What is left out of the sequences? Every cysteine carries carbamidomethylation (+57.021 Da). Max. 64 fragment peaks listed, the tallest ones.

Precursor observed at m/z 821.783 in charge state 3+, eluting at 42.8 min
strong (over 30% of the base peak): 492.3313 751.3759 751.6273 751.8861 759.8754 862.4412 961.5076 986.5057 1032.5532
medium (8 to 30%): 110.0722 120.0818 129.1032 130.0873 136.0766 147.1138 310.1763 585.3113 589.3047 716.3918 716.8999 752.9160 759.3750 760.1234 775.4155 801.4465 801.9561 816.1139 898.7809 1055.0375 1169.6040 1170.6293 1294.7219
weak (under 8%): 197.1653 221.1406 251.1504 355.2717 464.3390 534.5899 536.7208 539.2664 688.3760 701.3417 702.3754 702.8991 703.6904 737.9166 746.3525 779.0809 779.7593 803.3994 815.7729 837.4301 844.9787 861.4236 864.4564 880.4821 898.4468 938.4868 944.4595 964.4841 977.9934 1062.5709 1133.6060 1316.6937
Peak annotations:
589.3047	y5
688.3760	y6 +V
775.4155	y7 +S
862.4412	y8 +S
961.5076	y9 +V
1032.5532	y10 +A
1169.6040	y11 +H
585.3113	y11 2+
1316.6937	y12 +F
986.5057	y18 2+
1055.0375	y19 2+ +H
703.6904	y19 3+
779.0809	y21 3+ +LI
355.2717	b3 +KLI
492.3313	b4 +H
1294.7219	b11
716.3918	b12 2+ +H
801.4465	b14 2+ +AV
977.9934	y18-NH3 2+
464.3390	a4
815.7729	prec-H2O 3+
816.1139	prec-NH3 3+
251.1504	int(IH)
110.0722	imm(H)
120.0818	imm(F)
716.8999	b12 2+ M+1
Call: KLIHPTENITFHAVSSVVNNSR
Certainty: probable, 90%
PTMs: none | Formula: C108H175N33O33 | Calculated mass: 2462.3030 Da | Matched intensity: 47% | Protein match: Abasic site processing protein HMCES (HMCES, Q96FZ2) | Location: 239-260 | Observed mass: 2462.327 Da | Order taken from the database: P5-T10, V18-R22

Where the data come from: Sample: Homo sapiens. Fragmentation: HCD.